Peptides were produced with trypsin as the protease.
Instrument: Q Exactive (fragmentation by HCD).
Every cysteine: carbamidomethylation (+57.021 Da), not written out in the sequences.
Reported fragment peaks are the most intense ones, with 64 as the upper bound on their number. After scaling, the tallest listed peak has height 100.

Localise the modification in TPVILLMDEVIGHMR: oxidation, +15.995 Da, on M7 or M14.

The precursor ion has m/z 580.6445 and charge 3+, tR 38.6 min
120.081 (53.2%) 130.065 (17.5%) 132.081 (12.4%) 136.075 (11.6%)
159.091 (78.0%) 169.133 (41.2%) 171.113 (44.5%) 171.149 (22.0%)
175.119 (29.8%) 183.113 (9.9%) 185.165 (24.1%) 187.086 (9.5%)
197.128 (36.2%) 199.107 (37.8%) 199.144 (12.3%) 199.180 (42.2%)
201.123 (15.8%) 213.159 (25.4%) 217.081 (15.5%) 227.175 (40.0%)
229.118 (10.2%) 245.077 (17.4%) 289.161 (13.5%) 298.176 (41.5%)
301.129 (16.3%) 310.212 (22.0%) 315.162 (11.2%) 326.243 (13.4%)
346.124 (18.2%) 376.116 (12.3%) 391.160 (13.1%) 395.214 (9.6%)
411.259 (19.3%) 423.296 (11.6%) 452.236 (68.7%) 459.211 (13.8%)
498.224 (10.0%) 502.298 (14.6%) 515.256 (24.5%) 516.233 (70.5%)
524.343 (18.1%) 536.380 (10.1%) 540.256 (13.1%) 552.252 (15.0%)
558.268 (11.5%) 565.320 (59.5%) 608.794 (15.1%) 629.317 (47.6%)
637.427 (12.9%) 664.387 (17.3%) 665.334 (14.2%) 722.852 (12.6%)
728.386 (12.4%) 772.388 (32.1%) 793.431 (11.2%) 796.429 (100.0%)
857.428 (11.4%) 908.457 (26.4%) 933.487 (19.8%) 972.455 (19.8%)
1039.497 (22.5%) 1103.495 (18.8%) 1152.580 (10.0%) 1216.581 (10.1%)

M14 bears the modification, and the peptide is TPVILLMDEVIGHM[Oxidation]R. Supporting ion data: y4 at 516.233, y5 at 629.317 and y8 at 972.455. Fit: M14, not M7.

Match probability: 99%
Fragment ions: a2 at 171.113 | y1 at 175.119 | b2 at 199.107 | b3 at 298.176 | int(PVI) at 310.212 | y5(2+) at 315.162 | int(VIL) at 326.243 | int(MDE) at 376.116 | y3-CH4SO at 395.214 | b4 at 411.259 | int(PVIL) at 423.296 | y4-CH4SO at 452.236 | y3 at 459.211 | y4-H2O at 498.224 | y4 at 516.233 | b5 at 524.343 | int(PVILL) at 536.380 | y9(2+) at 552.252 | y5-CH4SO at 565.320 | y10(2+) at 608.794 | y5 at 629.317 | b6 at 637.427 | y6-CH4SO at 664.387 | y11(2+) at 665.334 | y6 at 728.386 | y7-CH4SO at 793.431 | y7 at 857.428 | y8-CH4SO at 908.457 | y8 at 972.455 | y9-CH4SO at 1039.497 | y9 at 1103.495 | y10-CH4SO at 1152.580 | y10 at 1216.581